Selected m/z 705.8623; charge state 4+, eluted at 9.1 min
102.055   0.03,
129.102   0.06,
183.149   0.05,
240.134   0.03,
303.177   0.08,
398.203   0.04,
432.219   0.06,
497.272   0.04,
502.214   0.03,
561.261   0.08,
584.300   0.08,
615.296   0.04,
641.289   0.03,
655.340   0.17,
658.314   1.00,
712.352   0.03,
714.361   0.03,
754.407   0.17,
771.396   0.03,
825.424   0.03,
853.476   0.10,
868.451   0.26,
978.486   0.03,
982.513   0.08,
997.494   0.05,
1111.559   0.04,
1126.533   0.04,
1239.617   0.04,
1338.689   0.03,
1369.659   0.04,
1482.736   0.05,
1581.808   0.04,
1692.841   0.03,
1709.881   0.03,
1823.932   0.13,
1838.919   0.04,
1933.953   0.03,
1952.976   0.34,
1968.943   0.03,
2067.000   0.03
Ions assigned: y2 +QR (303.177), y3 +E (432.219), y4 +E (561.261), y5 +P (658.314), y6 +L (771.396), y7 +P (868.451), y8 +E (997.494), y9 +E (1126.533), y11 +DK (1369.659), y12 +L (1482.736), y13 +V (1581.808), y14 +Q (1709.881), y15 +E (1838.919), y17 +VE (2067.000), b5 (584.300), b6 +A (655.340), b7 +V (754.407), b8 +V (853.476), b9 +E (982.513), b10 +E (1111.559), b11 +Q (1239.617), b12 +V (1338.689), b16 (1823.932), b17 +E (1952.976), y5-NH3 (641.289), y14-NH3 (1692.841), b2-H2O (240.134), PTQA internal (398.203), PTQAV internal (497.272), DKEE internal (502.214), imm E (102.055)
Proposed peptide: KEPTQAVVEEQVLDKEEPLPEEQR
Certainty: secure, 99%
Modifications: none; Formula: C121H198N32O45; Calculated mass: 2819.4189 Da; Error: +0.4 ppm; Explained intensity: 91%; Cleavages seen: 17 of 23; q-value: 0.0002; Neutral mass: 2819.420 Da; Residues the ladder does not order: K1-Q5, D14-K15, Q23-R24

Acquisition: Protein digestion was performed with trypsin. Mass spectrometer: Orbitrap Fusion Lumos.